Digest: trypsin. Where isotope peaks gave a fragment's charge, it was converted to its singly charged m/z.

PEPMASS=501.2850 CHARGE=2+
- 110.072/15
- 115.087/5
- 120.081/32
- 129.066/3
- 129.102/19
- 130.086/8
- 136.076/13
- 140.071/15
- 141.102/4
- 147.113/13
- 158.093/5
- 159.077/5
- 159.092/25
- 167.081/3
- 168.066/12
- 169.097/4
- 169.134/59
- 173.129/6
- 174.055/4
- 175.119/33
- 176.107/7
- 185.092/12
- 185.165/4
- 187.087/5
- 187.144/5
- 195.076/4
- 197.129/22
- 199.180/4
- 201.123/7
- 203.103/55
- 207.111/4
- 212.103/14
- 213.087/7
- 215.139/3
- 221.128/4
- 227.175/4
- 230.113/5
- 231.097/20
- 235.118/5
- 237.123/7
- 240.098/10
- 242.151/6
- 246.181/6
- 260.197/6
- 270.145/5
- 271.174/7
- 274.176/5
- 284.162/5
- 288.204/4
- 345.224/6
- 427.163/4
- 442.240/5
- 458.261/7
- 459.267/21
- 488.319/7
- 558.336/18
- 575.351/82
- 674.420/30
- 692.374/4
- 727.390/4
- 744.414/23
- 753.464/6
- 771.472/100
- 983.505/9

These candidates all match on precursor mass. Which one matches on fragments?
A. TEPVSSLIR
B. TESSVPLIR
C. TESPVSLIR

A fits best. b and y ions matched to peaks: 7 for A, 4 for B and 5 for C.

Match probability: 99%
Ion assignments: 771.472 (y7); 575.351 (y5); 169.134 (internal PV-CO); 203.103 (a2); 175.119 (y1); 674.420 (y6); 197.129 (internal PV); 231.097 (b2); 201.123 (internal SL); 488.319 (y4); 213.087 (b2-H2O); 271.174 (y2-NH3); 173.129 (internal SL-CO); 753.464 (y7-H2O); 284.162 (internal PVS); 158.093 (y1-NH3); 288.204 (y2); 199.180 (internal LI-CO); 227.175 (internal LI)